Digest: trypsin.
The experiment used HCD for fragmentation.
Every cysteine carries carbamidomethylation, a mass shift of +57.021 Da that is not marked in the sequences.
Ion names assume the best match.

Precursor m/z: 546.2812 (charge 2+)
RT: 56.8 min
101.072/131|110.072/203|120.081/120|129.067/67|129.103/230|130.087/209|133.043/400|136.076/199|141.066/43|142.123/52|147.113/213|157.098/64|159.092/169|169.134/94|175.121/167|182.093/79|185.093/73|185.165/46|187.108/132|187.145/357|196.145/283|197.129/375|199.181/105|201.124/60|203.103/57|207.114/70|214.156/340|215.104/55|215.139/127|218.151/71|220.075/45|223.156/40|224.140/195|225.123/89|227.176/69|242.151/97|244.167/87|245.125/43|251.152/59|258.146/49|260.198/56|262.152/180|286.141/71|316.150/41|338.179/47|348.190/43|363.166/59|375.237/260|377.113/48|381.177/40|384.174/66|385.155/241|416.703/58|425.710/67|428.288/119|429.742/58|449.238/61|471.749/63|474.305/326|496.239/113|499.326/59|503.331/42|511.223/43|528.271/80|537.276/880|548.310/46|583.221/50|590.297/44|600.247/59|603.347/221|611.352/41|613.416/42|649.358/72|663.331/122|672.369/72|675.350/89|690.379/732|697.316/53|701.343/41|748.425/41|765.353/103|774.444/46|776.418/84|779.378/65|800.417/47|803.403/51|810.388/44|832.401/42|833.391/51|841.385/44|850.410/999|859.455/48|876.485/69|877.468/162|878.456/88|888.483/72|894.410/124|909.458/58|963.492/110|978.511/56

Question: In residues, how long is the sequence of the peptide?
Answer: 9 residues in total.

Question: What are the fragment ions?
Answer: 850.410 [y7], 537.276 [precursor-H2O²⁺], 690.379 [y6], 133.043 [Imm-C(cam)], 214.156 [a2], 474.305 [y4], 375.237 [y3], 385.155 [b3-NH3], 603.347 [y5], 224.140 [b2-H2O], 262.152 [y2], 175.121 [y1], 101.072 [a1], 963.492 [y8], 242.151 [b2], 225.123 [b2-NH3], 672.369 [y6-H2O], 425.710 [y7²⁺], 384.174 [b3-H2O], 201.124 [LS internal], 600.247 [b5-H2O], 416.703 [y7-H2O²⁺], 833.391 [y7-NH3], 377.113 [CSE internal], 245.125 [y2-NH3], 832.401 [y7-H2O], 316.150 [SEV internal]

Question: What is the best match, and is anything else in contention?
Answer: {"QLCSEVLSR": "99%"}

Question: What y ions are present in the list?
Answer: y1, y2, y3, y4, y5, y6, y7 and y8.

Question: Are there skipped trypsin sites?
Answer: None present.